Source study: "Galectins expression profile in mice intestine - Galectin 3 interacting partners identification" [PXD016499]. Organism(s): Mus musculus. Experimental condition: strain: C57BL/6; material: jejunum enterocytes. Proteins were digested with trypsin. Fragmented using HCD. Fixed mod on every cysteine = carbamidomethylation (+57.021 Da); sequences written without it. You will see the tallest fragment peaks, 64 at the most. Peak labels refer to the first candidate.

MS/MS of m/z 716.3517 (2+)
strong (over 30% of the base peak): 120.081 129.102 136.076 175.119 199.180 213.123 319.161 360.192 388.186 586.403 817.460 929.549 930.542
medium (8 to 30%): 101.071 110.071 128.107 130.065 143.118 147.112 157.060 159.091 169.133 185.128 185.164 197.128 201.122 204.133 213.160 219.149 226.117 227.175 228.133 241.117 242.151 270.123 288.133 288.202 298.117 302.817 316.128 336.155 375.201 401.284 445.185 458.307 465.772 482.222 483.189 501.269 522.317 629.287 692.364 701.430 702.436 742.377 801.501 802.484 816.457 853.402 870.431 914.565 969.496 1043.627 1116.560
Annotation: imm(Q) = 101.07, imm(F) = 120.08, y1-H2O = 129.10, imm(Y) = 136.08, y1 = 147.11, imm(W) = 159.09, y2 = 204.13, a2 = 288.13, b2-H2O = 298.12, b2 = 316.13, y3 = 319.16, int(FVQ) = 375.20, b3-H2O = 445.19, y4 = 482.22, int(FYN[+0.9840]G) = 483.19, y5 = 629.29, y6 = 742.38, y7-NH3 = 853.40, y7 = 870.43, y8 = 969.50, y9 = 1116.56
Proposed peptide: EWFVQLFYN[+0.9840]GK - 99%
Modified residues: deamidation on N9 | Chemical formula: C71H94N14O18 | Monoisotopic mass: 1430.6871 Da | Mass error: +1.3 ppm | Backbone bonds with an ion: 9 of 10 | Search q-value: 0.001 | Protein match: Lysophosphatidic acid phosphatase type 6 (Acp6, Q8BP40) | Residues: 363-373